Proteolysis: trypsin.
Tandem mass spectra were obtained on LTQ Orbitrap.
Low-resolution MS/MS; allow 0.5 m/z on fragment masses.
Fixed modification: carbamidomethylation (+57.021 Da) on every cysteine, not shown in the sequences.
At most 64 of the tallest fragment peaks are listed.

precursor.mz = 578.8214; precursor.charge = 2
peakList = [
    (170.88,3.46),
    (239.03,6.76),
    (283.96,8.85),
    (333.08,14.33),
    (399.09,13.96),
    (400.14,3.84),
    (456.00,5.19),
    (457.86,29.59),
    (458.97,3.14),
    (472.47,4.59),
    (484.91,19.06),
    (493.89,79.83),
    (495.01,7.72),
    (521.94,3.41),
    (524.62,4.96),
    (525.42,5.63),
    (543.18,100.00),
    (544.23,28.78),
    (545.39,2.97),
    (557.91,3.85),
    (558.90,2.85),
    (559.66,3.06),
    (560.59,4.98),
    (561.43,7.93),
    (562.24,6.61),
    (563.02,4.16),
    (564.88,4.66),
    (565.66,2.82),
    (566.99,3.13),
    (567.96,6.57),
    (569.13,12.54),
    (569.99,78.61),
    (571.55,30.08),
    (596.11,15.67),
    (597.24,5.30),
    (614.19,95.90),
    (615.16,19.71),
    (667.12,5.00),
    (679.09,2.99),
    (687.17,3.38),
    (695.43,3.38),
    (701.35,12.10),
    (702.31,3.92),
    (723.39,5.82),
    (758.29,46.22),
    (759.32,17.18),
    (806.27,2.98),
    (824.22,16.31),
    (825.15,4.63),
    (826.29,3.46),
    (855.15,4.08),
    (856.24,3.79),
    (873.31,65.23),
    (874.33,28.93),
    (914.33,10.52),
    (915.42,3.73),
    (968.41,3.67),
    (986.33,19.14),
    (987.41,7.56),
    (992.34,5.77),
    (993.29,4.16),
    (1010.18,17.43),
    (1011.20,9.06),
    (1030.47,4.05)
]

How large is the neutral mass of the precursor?
1155.628 Da, calculated as (m/z − 1.00728) × 2.

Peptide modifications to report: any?
No, nothing to report.

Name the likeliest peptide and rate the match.
GIIDGSAPIWK
Confidence in the match: 0.99

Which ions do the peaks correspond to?
b(2): 170.88
b(3): 283.96
y(2): 333.08
b(4): 399.09
b(4) isotope: 400.14
b(5): 456.00
y(9) 2+: 493.89
y(4) or b(6): 543.18
p-H2O 2+: 569.99
b(7)-H2O: 596.11
y(5): 614.19
y(5) isotope: 615.16
y(6): 701.35
y(6) isotope: 702.31
y(7): 758.29
y(7) isotope: 759.32
b(9)-H2O: 806.27
b(9): 824.22
b(9) isotope: 825.15
y(8): 873.31
y(8) isotope: 874.33
y(9)-H2O: 968.41
y(9): 986.33
y(9) isotope: 987.41
b(10)-H2O: 992.34
b(10)-H2O isotope: 993.29

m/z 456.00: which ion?
It is b(5) at m/z 456.00: the first 5 residues (GIIDG), charge 1+.

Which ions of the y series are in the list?
y2, y5, y6, y7, y8 and y9.